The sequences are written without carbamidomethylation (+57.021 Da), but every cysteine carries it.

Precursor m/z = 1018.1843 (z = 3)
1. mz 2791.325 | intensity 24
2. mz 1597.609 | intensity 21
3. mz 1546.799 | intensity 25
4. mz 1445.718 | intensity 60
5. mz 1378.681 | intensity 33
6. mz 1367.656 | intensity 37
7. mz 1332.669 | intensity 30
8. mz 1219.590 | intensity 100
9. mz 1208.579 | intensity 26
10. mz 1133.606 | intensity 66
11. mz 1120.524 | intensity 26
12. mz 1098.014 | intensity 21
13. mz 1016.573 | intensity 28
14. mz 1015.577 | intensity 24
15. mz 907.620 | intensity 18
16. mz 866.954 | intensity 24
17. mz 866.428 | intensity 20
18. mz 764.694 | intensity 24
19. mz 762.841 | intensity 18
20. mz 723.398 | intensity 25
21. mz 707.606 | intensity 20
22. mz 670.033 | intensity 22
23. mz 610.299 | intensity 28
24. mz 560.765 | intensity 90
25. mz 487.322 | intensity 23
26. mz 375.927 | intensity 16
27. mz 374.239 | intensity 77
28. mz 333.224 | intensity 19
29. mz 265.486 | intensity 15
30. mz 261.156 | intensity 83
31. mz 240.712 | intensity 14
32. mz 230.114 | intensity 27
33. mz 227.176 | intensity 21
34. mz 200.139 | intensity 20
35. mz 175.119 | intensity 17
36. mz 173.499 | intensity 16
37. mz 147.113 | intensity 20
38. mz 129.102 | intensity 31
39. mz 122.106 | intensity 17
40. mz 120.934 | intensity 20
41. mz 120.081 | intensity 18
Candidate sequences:
* KDDLQTNSFAVLLTQGLESNDFEILNK | 90%
Modified residues: none
Chemical formula: C134H214N34O47
Calculated mass: 3051.5401 Da
Mass error: -2.9 ppm
Matched intensity: 52%
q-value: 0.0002
Protein: WD repeat-containing protein 43 (Wdr43, Q6ZQL4)
Organism: Mus musculus
Precursor neutral mass: 3051.531 Da
Fragment ions:
y_1 147.113
y_2 261.156
y_3 374.239
y_4 487.322
y_10 1208.579
y_12 1378.681
b_10 1120.524
b_10²⁺ 560.765
b_11 1219.590
b_11²⁺ 610.299
b_12 1332.669
b_14 1546.799
y_1-H2O 129.102
internal LL 227.176
internal QT 230.114
imm. F 120.081

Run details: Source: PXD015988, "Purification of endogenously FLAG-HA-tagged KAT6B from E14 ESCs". This one is from Mus musculus. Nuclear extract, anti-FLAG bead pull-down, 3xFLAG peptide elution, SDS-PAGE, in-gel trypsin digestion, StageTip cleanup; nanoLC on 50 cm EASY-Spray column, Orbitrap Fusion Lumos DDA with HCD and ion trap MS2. The sample: strain: E14 embryonic stem cells; material: nuclear extract; genotype: endogenous N-terminal FLAG-HA-tagged Kat6b; treatment: FLAG affinity purification, bait KAT6B; extract: anti-FLAG pull-down eluate, in-gel trypsin digest. Peptides were generated by digestion with trypsin. Tandem mass spectra were obtained on Orbitrap Fusion Lumos by means of HCD fragmentation.